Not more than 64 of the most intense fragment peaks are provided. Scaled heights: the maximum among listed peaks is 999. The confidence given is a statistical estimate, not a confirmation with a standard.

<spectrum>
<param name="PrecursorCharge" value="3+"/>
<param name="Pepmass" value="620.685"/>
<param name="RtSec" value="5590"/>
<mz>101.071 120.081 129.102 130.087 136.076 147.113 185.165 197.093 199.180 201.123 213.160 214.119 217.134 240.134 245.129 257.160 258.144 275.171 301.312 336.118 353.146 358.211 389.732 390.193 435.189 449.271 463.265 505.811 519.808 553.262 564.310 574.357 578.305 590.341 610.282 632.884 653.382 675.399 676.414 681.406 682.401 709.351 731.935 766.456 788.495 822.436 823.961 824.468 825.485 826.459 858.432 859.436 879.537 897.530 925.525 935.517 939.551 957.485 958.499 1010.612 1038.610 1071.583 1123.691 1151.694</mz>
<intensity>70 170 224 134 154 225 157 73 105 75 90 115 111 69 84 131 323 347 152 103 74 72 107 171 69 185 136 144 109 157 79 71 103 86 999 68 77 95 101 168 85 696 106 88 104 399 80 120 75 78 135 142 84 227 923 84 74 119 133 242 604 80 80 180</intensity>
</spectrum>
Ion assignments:
- 147.113: y1
- 275.171: y2
- 553.262: y4
- 610.282: y5
- 709.351: y6
- 822.436: y7
- 935.517: y8
- 823.961: y14++
- 214.119: b2
- 681.406: b6
- 389.732: b7++
- 925.525: b8
- 463.265: b8++
- 1038.610: b9
- 519.808: b9++
- 1151.694: b10
- 129.102: y1-H2O
- 130.087: y1-NH3
- 257.160: y2-H2O
- 258.144: y2-NH3
- 197.093: b2-NH3
- 897.530: a8
- 1010.612: a9
- 1123.691: a10
- 185.165: internal LV-CO
- 213.160: internal LV
- 217.134: internal PF-CO
- 245.129: internal PF
- 336.118: internal GYD
- 358.211: internal PFI
- 435.189: internal VGYD
- 101.071: Q immonium
- 120.081: F immonium
- 136.076: Y immonium
- 824.468: y14++ M+1
Call: VNPRLTPFILVGYDQK - 0.99
Modifications: none
Calculated monoisotopic mass: 1859.0305 Da
Intensity explained: 73%
Bond coverage: 10 of 15

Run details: The sample analysed here came from Mus musculus. Sample conditions: strain: C57BL/10J; extract: SDS lysate, MED FASP LysC and trypsin digest. The digestion used trypsin. Note that the data were acquired on Q Exactive HF with HCD fragmentation.